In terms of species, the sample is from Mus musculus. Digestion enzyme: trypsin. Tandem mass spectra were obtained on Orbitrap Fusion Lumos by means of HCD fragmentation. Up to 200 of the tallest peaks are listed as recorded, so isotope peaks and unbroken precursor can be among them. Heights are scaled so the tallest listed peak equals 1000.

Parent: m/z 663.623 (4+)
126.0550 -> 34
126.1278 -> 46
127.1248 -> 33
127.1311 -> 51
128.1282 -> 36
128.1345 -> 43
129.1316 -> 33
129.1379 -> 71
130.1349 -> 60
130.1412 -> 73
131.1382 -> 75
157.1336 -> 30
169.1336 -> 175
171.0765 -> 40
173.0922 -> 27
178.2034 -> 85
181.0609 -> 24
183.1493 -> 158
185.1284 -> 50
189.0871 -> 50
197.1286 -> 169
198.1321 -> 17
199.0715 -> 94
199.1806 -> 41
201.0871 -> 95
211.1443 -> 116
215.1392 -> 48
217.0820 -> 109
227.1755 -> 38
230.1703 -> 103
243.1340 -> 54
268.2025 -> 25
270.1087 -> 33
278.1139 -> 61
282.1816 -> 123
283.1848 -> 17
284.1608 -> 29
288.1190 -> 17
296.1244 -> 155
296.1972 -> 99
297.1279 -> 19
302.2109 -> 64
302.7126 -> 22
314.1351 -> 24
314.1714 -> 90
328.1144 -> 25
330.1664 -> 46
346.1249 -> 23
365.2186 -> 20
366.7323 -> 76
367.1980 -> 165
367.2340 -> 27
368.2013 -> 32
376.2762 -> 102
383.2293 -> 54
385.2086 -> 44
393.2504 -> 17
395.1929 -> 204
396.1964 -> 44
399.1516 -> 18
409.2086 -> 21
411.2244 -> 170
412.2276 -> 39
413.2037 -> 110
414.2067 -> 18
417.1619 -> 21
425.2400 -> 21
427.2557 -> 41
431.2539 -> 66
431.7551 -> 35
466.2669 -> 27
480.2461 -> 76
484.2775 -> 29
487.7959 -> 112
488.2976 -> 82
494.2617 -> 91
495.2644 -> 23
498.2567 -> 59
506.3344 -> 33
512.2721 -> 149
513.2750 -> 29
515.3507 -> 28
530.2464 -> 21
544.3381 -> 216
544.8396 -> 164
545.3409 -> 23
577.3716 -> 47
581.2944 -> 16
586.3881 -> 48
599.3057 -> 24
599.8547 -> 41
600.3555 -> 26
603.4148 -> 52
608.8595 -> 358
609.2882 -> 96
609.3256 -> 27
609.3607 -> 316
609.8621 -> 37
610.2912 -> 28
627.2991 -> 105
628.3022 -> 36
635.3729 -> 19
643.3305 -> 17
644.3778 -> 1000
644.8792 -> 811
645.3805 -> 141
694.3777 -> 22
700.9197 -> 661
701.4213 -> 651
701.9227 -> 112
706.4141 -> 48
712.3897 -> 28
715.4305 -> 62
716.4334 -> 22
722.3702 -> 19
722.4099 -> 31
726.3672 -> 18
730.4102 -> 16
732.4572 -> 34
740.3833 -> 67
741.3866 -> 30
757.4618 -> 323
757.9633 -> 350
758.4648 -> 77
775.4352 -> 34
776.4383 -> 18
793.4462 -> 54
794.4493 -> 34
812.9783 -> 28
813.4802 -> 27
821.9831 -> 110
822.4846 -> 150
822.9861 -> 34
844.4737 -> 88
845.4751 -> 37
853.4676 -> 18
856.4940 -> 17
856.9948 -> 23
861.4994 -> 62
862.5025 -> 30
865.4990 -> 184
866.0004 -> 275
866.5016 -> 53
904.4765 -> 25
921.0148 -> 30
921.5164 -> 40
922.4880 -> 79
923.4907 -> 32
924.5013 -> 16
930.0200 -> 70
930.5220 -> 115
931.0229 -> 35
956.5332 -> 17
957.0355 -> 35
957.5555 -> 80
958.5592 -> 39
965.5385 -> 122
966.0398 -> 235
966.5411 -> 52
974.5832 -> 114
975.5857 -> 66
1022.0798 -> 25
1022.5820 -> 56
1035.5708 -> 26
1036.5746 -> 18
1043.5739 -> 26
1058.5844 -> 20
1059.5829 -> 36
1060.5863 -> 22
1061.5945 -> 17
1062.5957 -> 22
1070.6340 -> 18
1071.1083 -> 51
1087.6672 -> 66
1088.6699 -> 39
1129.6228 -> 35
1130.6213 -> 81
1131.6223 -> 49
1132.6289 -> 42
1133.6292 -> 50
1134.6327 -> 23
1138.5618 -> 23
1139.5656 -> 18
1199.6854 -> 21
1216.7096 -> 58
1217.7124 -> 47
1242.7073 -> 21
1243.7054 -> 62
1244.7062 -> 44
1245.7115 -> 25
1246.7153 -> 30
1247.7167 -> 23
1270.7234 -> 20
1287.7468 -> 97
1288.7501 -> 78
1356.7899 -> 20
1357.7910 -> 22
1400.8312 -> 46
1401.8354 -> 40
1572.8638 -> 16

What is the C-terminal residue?
Lysine [K].

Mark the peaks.
y1 376.2762; y3 603.4148; y3 2+ 302.2109; y4 732.4572; y4 2+ 366.7323; y5 861.4994; y5 2+ 431.2539; y6 974.5832; y6 2+ 487.7959; y7 1087.6672; y7 2+ 544.3381; y8 1216.7096; y8 2+ 608.8595; y9 1287.7468; y9 2+ 644.3778; y10 1400.8312; y10 2+ 700.9197; y11 2+ 757.4618; y12 2+ 821.9831; y13 2+ 865.4990; y14 2+ 930.0200; y15 2+ 965.5385; y16 2+ 1022.0798; b2 217.0820; b3 314.1351; b4 413.2037; b5 512.2721; b6 609.3256; b7 722.4099; b8 793.4462; b9 922.4880; b11 1138.5618; y2-NH3 515.3507; y3-NH3 586.3881; y4-NH3 715.4305; y5-NH3 844.4737; y6-NH3 957.5555; y7-NH3 1070.6340; y8-NH3 1199.6854; y8-H2O 2+ 599.8547; y9-NH3 1270.7234; y9-H2O 2+ 635.3729; y12-H2O 2+ 812.9783; y13-H2O 2+ 856.4940; y14-H2O 2+ 921.0148; y15-H2O 2+ 956.5332; b2-H2O 199.0715; b3-H2O 296.1244; b4-H2O 395.1929; b5-H2O 494.2617; b8-H2O 775.4352; b9-H2O 904.4765; a2 189.0871; a4 385.2086; a5 484.2775; int. LA-CO 157.1336; int. PV-CO 169.1336; int. AE-CO 173.0922; int. PL-CO 183.1493; int. LA 185.1284; int. PV 197.1286; int. LL-CO 199.1806; int. AE 201.0871; int. PL 211.1443; int. EL-CO 215.1392; int. LL 227.1755; int. EL 243.1340; int. AES-H2O 270.1087; int. PLA 282.1816; int. SPV 284.1608; int. AES 288.1190; int. PVV 296.1972; int. LAE 314.1714; int. ESE-H2O 328.1144; int. SEL 330.1664; int. ESE 346.1249; int. SPVV 383.2293; int. PVVP 393.2504; int. PLAE 411.2244; int. AESE 417.1619; int. ELLA 427.2557; int. PLAES 498.2567; int. PVVPL 506.3344; int. PVVPLA 577.3716; int. PLAESE 627.2991; cleaved tag 230.1703; reporter ion 126.1278; reporter ion 127.1248; reporter ion 127.1311; reporter ion 128.1282; reporter ion 128.1345; reporter ion 129.1316; reporter ion 129.1379; reporter ion 130.1349; reporter ion 130.1412; reporter ion 131.1382; int. PV isotope 198.1321; int. PLA isotope 283.1848; b3-H2O isotope 297.1279; y3 2+ isotope 302.7126; y4 2+ isotope 367.2340; b4-H2O isotope 396.1964; int. PLAE isotope 412.2276; b4 isotope 414.2067; y5 2+ isotope 431.7551; y6 2+ isotope 488.2976; b5-H2O isotope 495.2644; b5 isotope 513.2750; y7 2+ isotope 544.8396; y7 2+ 2nd isotope 545.3409; y8-H2O 2+ isotope 600.3555; y8 2+ isotope 609.3607; y8 2+ 2nd isotope 609.8621; int. PLAESE isotope 628.3022; y9 2+ isotope 644.8792; y9 2+ 2nd isotope 645.3805; y10 2+ isotope 701.4213; y10 2+ 2nd isotope 701.9227; y4-NH3 isotope 716.4334; y11 2+ isotope 757.9633; y11 2+ 2nd isotope 758.4648; b8-H2O isotope 776.4383; b8 isotope 794.4493; y12-H2O 2+ isotope 813.4802; y12 2+ isotope 822.4846; y12 2+ 2nd isotope 822.9861; y5-NH3 isotope 845.4751; y13-H2O 2+ isotope 856.9948; y5 isotope 862.5025; y13 2+ isotope 866.0004; y13 2+ 2nd isotope 866.5016; y14-H2O 2+ isotope 921.5164; b9 isotope 923.4907; b9 2nd isotope 924.5013; y14 2+ isotope 930.5220; y14 2+ 2nd isotope 931.0229; y15-H2O 2+ isotope 957.0355; y6-NH3 isotope 958.5592; y15 2+ isotope 966.0398; y15 2+ 2nd isotope 966.5411; y6 isotope 975.5857; y16 2+ isotope 1022.5820; y7 isotope 1088.6699; b11 isotope 1139.5656; y8 isotope 1217.7124; y9 isotope 1288.7501; y10 isotope 1401.8354

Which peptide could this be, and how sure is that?
- ESPVVPLAESELLAEILEEARK[+229.1629] - 99%

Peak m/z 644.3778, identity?
That's y9 2+ at m/z 644.3778, in other words the last 9 residues (AEILEEARK), charge 2+.

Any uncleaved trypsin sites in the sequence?
1; cleavage was missed after R21.

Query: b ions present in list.
b2, b3, b4, b5, b6, b7, b8, b9 and b11.